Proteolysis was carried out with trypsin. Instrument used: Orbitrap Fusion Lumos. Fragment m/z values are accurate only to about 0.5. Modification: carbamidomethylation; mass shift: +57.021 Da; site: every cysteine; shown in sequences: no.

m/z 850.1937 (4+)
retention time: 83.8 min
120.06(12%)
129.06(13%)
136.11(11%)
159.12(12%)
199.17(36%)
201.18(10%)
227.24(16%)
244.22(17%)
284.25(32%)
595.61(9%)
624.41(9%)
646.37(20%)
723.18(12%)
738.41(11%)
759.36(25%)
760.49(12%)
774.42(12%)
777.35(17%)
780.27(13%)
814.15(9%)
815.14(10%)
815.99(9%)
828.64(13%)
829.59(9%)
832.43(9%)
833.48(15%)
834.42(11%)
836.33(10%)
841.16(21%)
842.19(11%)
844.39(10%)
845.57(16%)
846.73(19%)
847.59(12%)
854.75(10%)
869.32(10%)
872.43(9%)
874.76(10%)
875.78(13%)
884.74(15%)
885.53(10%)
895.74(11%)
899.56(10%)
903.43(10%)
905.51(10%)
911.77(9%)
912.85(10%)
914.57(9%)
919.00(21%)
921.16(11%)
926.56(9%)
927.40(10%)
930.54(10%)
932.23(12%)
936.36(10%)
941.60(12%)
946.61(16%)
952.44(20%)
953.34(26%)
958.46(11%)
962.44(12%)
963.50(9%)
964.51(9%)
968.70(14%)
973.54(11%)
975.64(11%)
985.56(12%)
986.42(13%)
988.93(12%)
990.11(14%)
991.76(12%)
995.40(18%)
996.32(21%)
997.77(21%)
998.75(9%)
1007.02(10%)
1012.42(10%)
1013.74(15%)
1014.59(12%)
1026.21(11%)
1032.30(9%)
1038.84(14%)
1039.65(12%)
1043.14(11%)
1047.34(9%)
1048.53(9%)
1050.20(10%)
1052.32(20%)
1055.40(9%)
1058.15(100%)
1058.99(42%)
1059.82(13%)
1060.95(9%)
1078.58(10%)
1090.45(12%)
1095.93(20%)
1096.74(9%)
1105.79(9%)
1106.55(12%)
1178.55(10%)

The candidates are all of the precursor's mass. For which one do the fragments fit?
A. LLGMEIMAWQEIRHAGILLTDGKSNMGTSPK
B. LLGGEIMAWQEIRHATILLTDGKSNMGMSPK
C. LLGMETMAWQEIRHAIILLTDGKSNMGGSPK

LLGMETMAWQEIRHAIILLTDGKSNMGGSPK, listed as C. Tally of matched b and y ions: 20 for A, 9 for B and 25 for C.

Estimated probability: 0.99
Peak annotations: 1058.15 y29+++; 199.17 a2; 284.25 b3; 997.77 b17++; 777.35 y8; 244.22 y2; 227.24 b2; 884.74 b15++; 962.44 y10; 159.12 Imm-W; 905.51 y9; 1178.55 y12; 963.50 y10 isotope